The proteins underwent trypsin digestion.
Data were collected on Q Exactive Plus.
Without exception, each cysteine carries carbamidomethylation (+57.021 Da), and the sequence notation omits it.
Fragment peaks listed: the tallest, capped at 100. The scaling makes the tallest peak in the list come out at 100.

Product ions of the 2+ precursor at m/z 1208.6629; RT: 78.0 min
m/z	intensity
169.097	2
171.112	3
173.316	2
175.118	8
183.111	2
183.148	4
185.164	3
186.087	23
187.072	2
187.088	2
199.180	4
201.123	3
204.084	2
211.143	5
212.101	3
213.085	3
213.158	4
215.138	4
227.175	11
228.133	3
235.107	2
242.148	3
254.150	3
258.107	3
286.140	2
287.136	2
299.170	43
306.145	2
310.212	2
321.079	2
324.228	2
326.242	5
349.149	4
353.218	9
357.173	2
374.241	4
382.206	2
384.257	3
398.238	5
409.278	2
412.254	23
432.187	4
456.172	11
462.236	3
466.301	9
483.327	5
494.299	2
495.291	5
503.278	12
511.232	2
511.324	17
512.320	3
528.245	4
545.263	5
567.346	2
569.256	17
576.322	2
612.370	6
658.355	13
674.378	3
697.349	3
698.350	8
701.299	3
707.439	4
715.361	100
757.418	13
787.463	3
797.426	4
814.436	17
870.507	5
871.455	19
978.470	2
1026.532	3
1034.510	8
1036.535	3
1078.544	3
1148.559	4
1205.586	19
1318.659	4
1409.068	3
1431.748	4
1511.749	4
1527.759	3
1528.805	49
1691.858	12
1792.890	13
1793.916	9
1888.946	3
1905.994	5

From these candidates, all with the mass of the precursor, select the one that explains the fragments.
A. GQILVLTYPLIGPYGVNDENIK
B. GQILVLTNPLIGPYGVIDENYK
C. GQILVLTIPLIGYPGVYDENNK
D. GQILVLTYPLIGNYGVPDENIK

Answer: D
Number of matched b and y ions: 14 for A, 7 for B, 7 for C and 18 for D.

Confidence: very high, 99%
Annotation:
- int(IG), 171.112
- int(PL-CO), 183.148
- int(LV-CO), 185.164
- b2, 186.087
- b2+i, 187.088
- int(IL-CO), 199.180
- int(PL), 211.143
- int(PD), 213.085
- int(LV), 213.158
- int(LT), 215.138
- int(IL), 227.175
- int(NI), 228.133
- int(QI), 242.148
- int(GVP), 254.150
- b3, 299.170
- int(PLI), 324.228
- int(ILV), 326.242
- y3, 374.241
- a4, 384.257
- int(LIGN), 398.238
- b4, 412.254
- int(PDEN), 456.172
- a5, 483.327
- b5-NH3, 494.299
- int(PLIGN), 495.291
- y4, 503.278
- b5, 511.324
- int(PDENI), 569.256
- int(PLIGNY), 658.355
- y6-H2O, 697.349
- b7-H2O, 707.439
- y6, 715.361
- y7, 814.436
- b8-H2O, 870.507
- y8, 871.455
- y9, 1034.510
- y10, 1148.559
- y11, 1205.586
- y12, 1318.659
- y13, 1431.748
- y14-NH3, 1511.749
- y14, 1528.805
- y15, 1691.858
- y16, 1792.890
- y17-NH3, 1888.946
- y17, 1905.994